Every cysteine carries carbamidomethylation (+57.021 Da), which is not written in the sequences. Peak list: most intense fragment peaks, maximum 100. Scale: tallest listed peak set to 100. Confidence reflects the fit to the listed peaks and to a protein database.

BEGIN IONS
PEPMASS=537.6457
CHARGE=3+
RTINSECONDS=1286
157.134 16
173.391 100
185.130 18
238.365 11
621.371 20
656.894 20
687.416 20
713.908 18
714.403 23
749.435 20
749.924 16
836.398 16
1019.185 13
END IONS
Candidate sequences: {"IANAGSTPLVVAQNKK": 0.90}
Modifications: none
Theoretical neutral mass: 1609.9152 Da
Share of listed intensity explained: 42%
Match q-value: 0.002
Protein: Potassium-transporting ATPase ATP-binding subunit (kdpB2, A0A0D8FT20)
Organism: Ferrimicrobium acidiphilum
Order not shown by the fragments: G5-V10, V11-K16
Fragment ions: 157.134: a2, 185.130: b2, 621.371: y12++, 656.894: y13++, 687.416: y6, 713.908: y14++, 749.435: y15++

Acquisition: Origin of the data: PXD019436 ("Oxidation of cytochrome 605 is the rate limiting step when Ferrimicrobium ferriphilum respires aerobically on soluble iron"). Organism of origin: Ferrimicrobium acidiphilum DSM 19497. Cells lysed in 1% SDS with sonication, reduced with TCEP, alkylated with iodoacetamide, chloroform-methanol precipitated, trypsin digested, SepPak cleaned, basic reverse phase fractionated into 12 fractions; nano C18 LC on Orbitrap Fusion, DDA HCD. Sample conditions: run type: fraction series; strain: DSM 19497; material: cells; fraction: basic reverse phase fraction 10. Digested with trypsin. MS/MS on Orbitrap Fusion, fragmentation by HCD.